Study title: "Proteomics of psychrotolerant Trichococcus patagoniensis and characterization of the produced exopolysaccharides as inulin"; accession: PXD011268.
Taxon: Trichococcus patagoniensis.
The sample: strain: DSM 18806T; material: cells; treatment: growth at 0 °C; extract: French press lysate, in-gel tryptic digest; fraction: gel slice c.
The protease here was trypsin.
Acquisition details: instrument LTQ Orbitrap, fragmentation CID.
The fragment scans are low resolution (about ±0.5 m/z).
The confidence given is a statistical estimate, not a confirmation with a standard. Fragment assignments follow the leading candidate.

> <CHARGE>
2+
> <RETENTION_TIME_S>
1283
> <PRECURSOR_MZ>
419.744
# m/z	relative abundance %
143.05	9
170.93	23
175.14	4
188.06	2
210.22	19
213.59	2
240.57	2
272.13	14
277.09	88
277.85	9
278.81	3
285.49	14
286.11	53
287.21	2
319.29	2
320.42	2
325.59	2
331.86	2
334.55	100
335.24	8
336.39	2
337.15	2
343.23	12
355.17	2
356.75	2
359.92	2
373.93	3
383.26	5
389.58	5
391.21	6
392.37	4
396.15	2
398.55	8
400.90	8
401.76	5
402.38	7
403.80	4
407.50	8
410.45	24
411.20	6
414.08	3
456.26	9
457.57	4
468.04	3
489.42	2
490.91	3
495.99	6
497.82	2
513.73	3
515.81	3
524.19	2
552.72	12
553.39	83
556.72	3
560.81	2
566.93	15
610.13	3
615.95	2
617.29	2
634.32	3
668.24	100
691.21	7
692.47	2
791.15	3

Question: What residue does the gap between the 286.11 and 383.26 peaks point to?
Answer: Subtraction gives 97.15, which matches the residue mass of proline (P) (97.05).

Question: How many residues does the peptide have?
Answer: It contains 8 residues.

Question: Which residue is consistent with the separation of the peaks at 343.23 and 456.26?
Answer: Delta = 113.03; match: leucine or isoleucine (L/I) (residue mass 113.08).

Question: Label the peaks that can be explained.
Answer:
* 175.14 = y1 +R
* 272.13 = y2 +P
* 343.23 = y3 +A
* 456.26 = y4 +I
* 553.39 = y5 +P
* 277.09 = y5^2+
* 668.24 = y6 +D
* 334.55 = y6^2+
* 170.93 = b2 +GL
* 286.11 = b3 +D
* 383.26 = b4 +P
* 143.05 = a2

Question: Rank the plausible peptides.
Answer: GLDPIAPR
Confidence in the match: 99%

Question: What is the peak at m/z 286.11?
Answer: m/z 286.11: b3, the first 3 residues (GLD), charge 1+.

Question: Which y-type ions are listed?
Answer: y1, y2, y3, y4, y5 and y6.